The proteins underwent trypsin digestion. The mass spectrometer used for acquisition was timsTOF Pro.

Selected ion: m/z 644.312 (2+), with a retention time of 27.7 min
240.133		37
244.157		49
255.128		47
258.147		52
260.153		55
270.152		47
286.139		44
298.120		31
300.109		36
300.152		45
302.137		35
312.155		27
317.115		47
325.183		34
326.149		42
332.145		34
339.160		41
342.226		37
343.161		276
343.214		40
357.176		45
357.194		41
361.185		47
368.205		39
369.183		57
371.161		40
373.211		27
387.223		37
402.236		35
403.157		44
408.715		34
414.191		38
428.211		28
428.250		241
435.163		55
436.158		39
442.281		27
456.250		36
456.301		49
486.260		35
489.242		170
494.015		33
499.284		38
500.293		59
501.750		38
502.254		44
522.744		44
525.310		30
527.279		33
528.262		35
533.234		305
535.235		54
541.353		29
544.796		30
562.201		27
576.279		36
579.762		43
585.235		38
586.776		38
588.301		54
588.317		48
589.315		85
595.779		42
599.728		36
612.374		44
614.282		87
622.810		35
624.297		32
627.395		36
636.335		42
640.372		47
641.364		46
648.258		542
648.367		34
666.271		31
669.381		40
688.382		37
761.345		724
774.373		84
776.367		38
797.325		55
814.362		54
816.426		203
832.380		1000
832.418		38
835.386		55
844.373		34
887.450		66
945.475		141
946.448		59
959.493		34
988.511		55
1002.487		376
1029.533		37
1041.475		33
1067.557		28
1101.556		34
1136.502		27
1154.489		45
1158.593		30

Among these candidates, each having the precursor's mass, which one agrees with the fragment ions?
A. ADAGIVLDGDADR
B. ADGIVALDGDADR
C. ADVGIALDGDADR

C = ADVGIALDGDADR.

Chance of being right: 0.99
Explained peaks: [(832.38, "y8"), (761.35, "y7"), (648.26, "y6"), (1002.49, "y10"), (533.23, "y5"), (343.16, "b4"), (428.25, "a5"), (945.48, "y9"), (814.36, "y8-H2O"), (258.15, "a3"), (361.19, "y3"), (640.37, "b7"), (357.18, "internal ALDG"), (502.25, "y10 2+ isotope"), (612.37, "a7"), (286.14, "b3"), (501.75, "y10 2+"), (456.25, "b5"), (1101.56, "y11"), (527.28, "b6")]